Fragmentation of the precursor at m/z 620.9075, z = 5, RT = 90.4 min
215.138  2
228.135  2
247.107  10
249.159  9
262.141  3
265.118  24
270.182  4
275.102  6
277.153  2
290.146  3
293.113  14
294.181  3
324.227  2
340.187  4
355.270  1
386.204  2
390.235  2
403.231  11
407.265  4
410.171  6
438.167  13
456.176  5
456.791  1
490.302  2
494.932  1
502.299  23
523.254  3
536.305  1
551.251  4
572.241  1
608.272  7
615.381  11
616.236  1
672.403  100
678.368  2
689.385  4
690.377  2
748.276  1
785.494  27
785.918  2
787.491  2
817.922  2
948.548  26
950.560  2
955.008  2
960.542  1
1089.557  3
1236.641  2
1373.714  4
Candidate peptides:
* LNMDAHYEAFPIEPVHFESAIGELKDK 0.90
Modifications: none | Calculated mass: 3099.5012 Da | Mass error: -0.0 ppm | Intensity explained: 5% | Backbone bonds with an ion: 8 of 26 | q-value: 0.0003 | Protein's organism: Priestia megaterium | Observed mass: 3099.501 Da | Stretches of unproven order: L1-N2, M3-F10, P11-V15, F17-E18, S19-I21, G22-L24, D26-K27
Peak labels:
mz,ion
262.14,y2
390.24,y3
689.39,y6
960.54,y9
1236.64,y11
1373.71,y12
955.01,y17++
228.14,b2
Looks chimeric with: EYYIGLVLDR [z=2] - y2 290.15, b2 293.11, y3 403.23, b3 456.18, y4 502.30, y5 615.38, y6 672.40, y7 785.49

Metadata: Species sampled: Priestia megaterium NBRC 15308 = ATCC 14581. Sample conditions: strain: NBRC 15308 (ATCC 14581). Cleavage enzyme: trypsin. The experiment used Q Exactive as its mass spectrometer.